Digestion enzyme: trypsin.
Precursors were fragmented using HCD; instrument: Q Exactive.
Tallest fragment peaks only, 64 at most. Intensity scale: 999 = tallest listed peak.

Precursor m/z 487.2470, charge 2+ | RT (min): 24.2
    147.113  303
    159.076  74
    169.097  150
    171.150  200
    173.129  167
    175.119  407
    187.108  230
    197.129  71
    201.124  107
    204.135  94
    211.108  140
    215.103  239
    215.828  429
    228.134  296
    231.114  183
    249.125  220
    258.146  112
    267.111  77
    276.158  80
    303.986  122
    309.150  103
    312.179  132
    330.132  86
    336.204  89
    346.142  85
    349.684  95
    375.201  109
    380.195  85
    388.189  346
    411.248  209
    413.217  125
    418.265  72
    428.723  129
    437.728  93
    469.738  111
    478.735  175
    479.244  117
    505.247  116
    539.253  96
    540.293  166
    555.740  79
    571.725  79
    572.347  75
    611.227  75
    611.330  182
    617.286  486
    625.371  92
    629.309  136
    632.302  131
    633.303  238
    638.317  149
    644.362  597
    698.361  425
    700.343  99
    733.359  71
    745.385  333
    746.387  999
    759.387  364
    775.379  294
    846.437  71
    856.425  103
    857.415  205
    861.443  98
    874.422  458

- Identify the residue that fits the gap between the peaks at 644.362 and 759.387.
  Observed 115.025, residue mass 115.027, matched to aspartate (D).

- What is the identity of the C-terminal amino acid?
  That is lysine (K).

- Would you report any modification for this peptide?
  Nope.

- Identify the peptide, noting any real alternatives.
  VDDPETAVK, probability 0.99

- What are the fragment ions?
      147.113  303 [y(1)]
    159.076  74 [unknown]
    169.097  150 [unknown]
    171.150  200 [unknown]
    173.129  167 [unknown]
    175.119  407 [unknown]
    187.108  230 [a(2)]
    197.129  71 [unknown]
    201.124  107 [y(4)-NH3²⁺]
    204.135  94 [unknown]
    211.108  140 [unknown]
    215.103  239 [b(2)]
    215.828  429 [unknown]
    228.134  296 [unknown]
    231.114  183 [unknown]
    249.125  220 [unknown]
    258.146  112 [unknown]
    267.111  77 [unknown]
    276.158  80 [unknown]
    303.986  122 [unknown]
    309.150  103 [unknown]
    312.179  132 [unknown]
    330.132  86 [b(3)]
    336.204  89 [unknown]
    346.142  85 [unknown]
    349.684  95 [unknown]
    375.201  109 [unknown]
    380.195  85 [y(7)²⁺]
    388.189  346 [unknown]
    411.248  209 [unknown]
    413.217  125 [unknown]
    418.265  72 [y(4)]
    428.723  129 [unknown]
    437.728  93 [unknown]
    469.738  111 [unknown]
    478.735  175 [precursor-NH3²⁺]
    479.244  117 [unknown]
    505.247  116 [unknown]
    539.253  96 [unknown]
    540.293  166 [unknown]
    555.740  79 [unknown]
    571.725  79 [unknown]
    572.347  75 [unknown]
    611.227  75 [unknown]
    611.330  182 [unknown]
    617.286  486 [unknown]
    625.371  92 [unknown]
    629.309  136 [unknown]
    632.302  131 [unknown]
    633.303  238 [unknown]
    638.317  149 [unknown]
    644.362  597 [y(6)]
    698.361  425 [unknown]
    700.343  99 [unknown]
    733.359  71 [unknown]
    745.385  333 [unknown]
    746.387  999 [unknown]
    759.387  364 [y(7)]
    775.379  294 [unknown]
    846.437  71 [unknown]
    856.425  103 [unknown]
    857.415  205 [unknown]
    861.443  98 [unknown]
    874.422  458 [y(8)]
Another precursor seems to contribute: EFSAEVHR/2 at m/z 487.74, with y(1) 175.119, y(2) 312.179, y(3) 411.248, y(4) 540.293, y(5) 611.330, y(6) 698.361